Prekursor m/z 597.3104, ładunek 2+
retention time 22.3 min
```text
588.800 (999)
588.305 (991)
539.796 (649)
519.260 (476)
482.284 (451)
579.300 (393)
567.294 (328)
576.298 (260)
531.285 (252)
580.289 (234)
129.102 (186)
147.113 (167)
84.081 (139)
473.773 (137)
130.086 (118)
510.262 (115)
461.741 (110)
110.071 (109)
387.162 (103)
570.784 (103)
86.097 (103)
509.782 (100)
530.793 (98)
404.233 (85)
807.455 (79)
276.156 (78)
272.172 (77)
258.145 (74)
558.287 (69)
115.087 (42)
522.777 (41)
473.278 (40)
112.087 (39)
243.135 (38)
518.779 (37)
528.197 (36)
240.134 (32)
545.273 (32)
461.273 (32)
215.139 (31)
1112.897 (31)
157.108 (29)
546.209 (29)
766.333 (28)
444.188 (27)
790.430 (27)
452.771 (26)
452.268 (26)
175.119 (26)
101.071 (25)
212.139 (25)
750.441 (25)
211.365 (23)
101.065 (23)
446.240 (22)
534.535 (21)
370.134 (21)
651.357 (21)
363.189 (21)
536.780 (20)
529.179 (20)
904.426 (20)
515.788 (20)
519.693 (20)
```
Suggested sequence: DDRGPPQRPR
P(correct): 0.99
Mods: none; Calculated monoisotopic mass: 1192.6061 Da; Backbone bonds with an ion: 6 of 9; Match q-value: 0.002; Source protein: Eukaryotic translation initiation factor 4B (Eif4b, Q8BGD9); Protein's organism: Mus musculus; Neutral mass: 1192.606 Da
Peak assignments:
- 175.12: y1+
- 272.17: y2+
- 750.44: y6+
- 807.46: y7+
- 404.23: y7++
- 482.28: y8++
- 539.80: y9++
- 387.16: b3+
- 444.19: b4+
- 510.26: b9++
- 157.11: y1-H2O+
- 790.43: y7-NH3+
- 473.77: y8-NH3++
- 530.79: y9-H2O++
- 531.29: y9-NH3++
- 370.13: b3-NH3+
- 904.43: b8-H2O+
- 588.31: precursor-H2O++
- 588.80: precursor-NH3++
- 101.07: Imm-Q
- 112.09: Imm-R-NH3

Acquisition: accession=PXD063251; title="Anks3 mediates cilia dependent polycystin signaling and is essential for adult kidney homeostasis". The sample was obtained from Mus musculus. The study asks how Anks3 mediates cilia-dependent polycystin signaling in the kidney. Anks3 was immunoprecipitated from primary kidney cell cultures of an inducible Pkd1 conditional mouse line, with (Pkd1 knockout) or without (wild type) in vitro doxycycline induction, three mice each. The Anks3 interactors and phosphorylation changes were compared by label-free proteomics. Experimental condition: strain: Pkd1 flox/flox; Pax8rtTA; TetOCre; material: primary kidney cell culture; extract: anti-Anks3 immunoprecipitate, 75 kDa gel band. Digestion enzyme: trypsin. Acquisition instrument: Q Exactive Plus.